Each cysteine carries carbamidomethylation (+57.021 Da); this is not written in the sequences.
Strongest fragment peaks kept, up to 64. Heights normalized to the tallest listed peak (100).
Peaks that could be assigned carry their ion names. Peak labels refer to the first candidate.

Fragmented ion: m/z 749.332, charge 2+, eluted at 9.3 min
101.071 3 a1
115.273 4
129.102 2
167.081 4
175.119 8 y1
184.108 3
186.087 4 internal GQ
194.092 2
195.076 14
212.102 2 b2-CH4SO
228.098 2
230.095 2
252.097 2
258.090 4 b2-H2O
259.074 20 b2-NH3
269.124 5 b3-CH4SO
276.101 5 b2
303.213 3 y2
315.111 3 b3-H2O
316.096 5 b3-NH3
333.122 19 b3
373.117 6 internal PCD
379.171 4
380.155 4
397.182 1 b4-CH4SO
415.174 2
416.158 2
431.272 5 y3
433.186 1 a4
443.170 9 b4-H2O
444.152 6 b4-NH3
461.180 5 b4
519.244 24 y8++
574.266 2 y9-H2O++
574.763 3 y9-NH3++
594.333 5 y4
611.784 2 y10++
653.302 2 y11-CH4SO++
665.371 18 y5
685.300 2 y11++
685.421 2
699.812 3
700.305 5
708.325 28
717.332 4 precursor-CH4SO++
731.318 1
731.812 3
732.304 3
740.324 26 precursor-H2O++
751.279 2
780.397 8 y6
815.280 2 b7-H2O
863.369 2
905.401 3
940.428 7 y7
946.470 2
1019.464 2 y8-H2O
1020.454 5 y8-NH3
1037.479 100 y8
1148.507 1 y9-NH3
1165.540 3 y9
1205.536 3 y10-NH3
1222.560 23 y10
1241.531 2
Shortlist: {"QM(ox)GQPCDAYQKR": 0.99}
PTMs: oxidation on M2
Formula: C60H96N20O21S2
Share of listed intensity explained: 78%
Bonds covered: 11 of 11
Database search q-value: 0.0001
Protein: Desmoplakin (DSP, P15924)
Position in protein: 130-141
Observed mass: 1496.649 Da
Stretches of unproven order: none

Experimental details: The sample comes from Homo sapiens. The sample: material: right atrium biopsy; clinical group: mitral valve regurgitation; fraction: 9. Enzyme: trypsin. MS2 spectra: HCD, acquired on Q Exactive.